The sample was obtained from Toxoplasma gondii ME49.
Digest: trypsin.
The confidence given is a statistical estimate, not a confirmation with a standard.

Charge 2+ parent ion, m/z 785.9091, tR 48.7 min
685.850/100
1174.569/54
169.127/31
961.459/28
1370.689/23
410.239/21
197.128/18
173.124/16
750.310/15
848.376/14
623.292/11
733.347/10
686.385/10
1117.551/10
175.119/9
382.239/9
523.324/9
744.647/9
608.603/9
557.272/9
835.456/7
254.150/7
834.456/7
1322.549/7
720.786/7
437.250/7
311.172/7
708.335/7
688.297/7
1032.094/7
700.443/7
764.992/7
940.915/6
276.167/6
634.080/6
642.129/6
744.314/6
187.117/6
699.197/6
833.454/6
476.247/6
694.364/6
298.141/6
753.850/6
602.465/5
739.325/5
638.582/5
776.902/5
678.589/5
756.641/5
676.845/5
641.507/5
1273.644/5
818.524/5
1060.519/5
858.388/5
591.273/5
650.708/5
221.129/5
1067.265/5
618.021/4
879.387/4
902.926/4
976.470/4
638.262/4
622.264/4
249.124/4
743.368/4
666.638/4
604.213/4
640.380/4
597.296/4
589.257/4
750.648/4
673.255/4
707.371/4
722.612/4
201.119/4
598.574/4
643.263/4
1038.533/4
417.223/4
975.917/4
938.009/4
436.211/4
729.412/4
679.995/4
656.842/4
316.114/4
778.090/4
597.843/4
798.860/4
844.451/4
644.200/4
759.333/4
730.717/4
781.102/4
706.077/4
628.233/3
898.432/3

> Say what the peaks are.
175.119 (y1); 254.150 (internal PVG); 276.167 (y2); 311.172 (internal PVGG); 316.114 (internal DAE); 410.239 (internal PVGGV); 476.247 (y4); 523.324 (internal PVGGVL); 591.273 (y5); 676.845 (y14-H2O++); 685.850 (y14++); 733.347 (y7); 776.902 (p-H2O++); 848.376 (y8); 961.459 (y9); 1060.519 (y10); 1117.551 (y11); 1174.569 (y12); 1273.644 (y13); 1370.689 (y14)

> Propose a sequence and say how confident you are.
TVPVGGVLDAADAETR (99%)

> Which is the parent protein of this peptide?
Thioesterase domain-containing protein (TGME49_285710, S8F5I9), residues 56 to 71.

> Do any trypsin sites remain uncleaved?
Missed sites: 0.

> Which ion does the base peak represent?
The peak at m/z 685.850 belongs to y14++, i.e. the last 14 residues (PVGGVLDAADAETR), charge 2+.

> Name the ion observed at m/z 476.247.
The annotation at m/z 476.247 is y4, which stands for the last 4 residues (AETR), charge 1+.